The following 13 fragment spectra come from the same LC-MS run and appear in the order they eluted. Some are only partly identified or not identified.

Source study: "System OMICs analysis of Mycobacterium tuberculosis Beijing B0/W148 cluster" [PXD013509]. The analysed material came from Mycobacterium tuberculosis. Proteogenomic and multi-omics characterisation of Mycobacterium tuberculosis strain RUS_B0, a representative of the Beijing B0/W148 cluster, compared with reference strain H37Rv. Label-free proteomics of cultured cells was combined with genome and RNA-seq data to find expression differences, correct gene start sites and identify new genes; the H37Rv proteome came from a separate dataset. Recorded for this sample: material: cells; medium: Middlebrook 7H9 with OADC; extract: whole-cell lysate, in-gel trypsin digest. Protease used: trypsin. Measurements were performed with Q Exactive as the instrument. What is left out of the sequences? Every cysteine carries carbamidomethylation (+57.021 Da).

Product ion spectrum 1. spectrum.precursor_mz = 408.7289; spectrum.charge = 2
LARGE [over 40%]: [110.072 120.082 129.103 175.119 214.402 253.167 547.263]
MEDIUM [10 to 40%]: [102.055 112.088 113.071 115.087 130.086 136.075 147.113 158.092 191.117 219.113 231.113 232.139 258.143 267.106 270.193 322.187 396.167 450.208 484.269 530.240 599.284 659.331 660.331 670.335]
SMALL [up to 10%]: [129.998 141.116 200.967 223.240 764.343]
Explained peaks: none
Match: no confident match

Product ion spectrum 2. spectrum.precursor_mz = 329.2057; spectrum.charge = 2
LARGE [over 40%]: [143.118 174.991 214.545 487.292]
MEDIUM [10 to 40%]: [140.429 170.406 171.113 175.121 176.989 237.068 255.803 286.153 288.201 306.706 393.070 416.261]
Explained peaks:
m/z 143.118: a2
m/z 171.113: b2
m/z 175.121: y1
m/z 288.201: y2
m/z 416.261: y4
m/z 487.292: y5
Match: AVAAGIR
Certainty: low, 45%
Not ruled out: AVALGAR, very low, 15%

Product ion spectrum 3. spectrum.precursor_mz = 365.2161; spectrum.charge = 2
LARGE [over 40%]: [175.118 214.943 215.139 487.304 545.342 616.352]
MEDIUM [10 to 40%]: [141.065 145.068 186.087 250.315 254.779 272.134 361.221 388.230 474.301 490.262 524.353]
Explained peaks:
m/z 175.118: y1
m/z 361.221: y3
m/z 616.352: y6
Match: IGPTSVR
Certainty: low, 50%
Not ruled out: -

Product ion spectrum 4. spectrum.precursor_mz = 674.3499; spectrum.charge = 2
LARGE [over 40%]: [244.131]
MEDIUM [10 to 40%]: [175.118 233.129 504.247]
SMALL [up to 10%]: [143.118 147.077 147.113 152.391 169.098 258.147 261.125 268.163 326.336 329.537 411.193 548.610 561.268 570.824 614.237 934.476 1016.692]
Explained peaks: none
Match: not identified

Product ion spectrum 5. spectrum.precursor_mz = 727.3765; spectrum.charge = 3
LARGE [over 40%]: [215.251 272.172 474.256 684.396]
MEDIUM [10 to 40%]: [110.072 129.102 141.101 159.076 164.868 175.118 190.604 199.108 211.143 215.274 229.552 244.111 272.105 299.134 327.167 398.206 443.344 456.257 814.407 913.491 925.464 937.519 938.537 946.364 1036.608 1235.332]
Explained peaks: none
Match: no reliable match

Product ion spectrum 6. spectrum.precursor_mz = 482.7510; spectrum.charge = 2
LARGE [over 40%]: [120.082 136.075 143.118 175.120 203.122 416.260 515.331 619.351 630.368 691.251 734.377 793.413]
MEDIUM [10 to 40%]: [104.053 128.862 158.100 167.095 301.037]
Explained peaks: none
Match: none found

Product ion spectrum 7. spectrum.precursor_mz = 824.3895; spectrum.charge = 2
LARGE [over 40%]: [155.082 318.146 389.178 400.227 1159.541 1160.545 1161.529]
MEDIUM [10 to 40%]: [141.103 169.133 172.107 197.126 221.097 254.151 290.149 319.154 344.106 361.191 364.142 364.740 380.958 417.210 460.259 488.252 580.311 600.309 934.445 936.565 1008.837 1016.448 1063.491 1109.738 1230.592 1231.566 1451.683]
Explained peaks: none
Match: unassigned
Part of the spectrum fits: VPGYAPQGGGYAEPAGR, charge 2, m/z 823.90; its peaks: b3 254.151, y4 400.227, b4 417.210, b5 488.252, y6 600.309, y13 1230.592

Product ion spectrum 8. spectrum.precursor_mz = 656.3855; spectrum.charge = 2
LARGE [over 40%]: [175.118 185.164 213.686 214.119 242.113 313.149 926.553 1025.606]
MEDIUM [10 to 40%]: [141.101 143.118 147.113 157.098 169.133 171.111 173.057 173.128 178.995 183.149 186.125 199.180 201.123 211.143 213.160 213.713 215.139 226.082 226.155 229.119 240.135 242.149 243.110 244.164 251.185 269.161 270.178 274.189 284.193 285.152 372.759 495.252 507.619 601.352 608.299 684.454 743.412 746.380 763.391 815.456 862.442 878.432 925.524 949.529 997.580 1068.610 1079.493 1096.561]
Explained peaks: none
Match: no confident match

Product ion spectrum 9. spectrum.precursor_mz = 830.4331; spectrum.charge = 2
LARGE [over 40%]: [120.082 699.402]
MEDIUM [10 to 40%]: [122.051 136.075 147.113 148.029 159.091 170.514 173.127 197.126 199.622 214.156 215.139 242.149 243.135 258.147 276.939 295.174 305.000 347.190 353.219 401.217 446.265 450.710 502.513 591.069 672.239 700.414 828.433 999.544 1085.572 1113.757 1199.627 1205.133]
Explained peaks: none
Match: no reliable match

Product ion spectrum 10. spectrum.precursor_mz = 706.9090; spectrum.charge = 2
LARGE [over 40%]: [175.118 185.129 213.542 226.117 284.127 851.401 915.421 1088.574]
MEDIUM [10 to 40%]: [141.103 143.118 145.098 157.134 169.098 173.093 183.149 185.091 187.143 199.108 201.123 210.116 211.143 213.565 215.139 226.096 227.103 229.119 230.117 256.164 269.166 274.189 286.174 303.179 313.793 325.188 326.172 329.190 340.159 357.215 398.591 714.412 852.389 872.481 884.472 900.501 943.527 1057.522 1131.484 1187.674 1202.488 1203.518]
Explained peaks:
m/z 157.134: a2
m/z 185.129: b2
m/z 201.123: y2-17
m/z 256.164: b3
m/z 357.215: b4
m/z 714.412: y7
m/z 872.481: y9
m/z 943.527: y10
Match: ALATLASAPINATAK
Certainty: moderate, 80%
Not ruled out: -

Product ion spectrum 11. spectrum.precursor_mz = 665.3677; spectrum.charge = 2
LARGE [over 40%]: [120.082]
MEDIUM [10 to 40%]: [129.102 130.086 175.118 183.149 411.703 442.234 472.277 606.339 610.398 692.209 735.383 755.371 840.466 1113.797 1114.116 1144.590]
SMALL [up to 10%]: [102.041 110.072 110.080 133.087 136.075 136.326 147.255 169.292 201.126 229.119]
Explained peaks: none
Match: unassigned

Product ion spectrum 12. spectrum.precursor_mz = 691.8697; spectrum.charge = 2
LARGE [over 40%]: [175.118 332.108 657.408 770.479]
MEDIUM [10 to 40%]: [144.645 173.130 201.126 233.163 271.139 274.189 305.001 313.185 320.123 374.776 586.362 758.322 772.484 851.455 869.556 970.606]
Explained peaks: none
Match: none found

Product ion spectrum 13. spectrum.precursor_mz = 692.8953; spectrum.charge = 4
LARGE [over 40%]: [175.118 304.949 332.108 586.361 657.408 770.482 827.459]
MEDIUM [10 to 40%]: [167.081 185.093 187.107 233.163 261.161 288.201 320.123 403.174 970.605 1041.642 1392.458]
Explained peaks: none
Match: no reliable match